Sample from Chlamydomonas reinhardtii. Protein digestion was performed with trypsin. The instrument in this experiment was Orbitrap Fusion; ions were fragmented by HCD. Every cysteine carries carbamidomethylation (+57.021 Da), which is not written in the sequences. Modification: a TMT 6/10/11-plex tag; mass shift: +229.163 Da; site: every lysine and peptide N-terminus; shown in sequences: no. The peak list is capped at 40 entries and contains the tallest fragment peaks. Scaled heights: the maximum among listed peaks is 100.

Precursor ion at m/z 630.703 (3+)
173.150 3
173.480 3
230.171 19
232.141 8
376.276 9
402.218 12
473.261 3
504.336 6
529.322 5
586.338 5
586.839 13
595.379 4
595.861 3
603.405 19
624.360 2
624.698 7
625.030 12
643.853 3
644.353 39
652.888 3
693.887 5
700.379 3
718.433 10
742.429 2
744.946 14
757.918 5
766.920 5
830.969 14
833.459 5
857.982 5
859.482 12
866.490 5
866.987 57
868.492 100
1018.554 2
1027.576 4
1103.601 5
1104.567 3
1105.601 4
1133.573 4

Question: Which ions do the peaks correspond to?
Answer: y1 +K at 376.276, y2 +Q at 504.336, y3 +V at 603.405, y4 +D at 718.433, y5 +D at 833.459, y6++ +K at 595.861, y7++ +N at 652.888, y9++ +AL at 744.946, b2 +GD at 402.218, b3 +A at 473.261, b4 +L at 586.338, b5 +N at 700.379, b6++ +K at 529.322, b7++ +D at 586.839, b8++ +D at 644.353, b9++ +V at 693.887, b10++ +Q at 757.918, parent-H2O+++ at 624.698, parent-NH3+++ at 625.030, whole tag at 230.171

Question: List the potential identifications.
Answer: {"GDALNKDDVQK": "firm"}

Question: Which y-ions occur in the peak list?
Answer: y1, y2, y3, y4, y5, y6, y7 and y9.

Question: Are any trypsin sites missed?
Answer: After K6; 1 in total.

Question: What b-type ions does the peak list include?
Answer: b2, b3, b4, b5, b6, b7, b8, b9 and b10.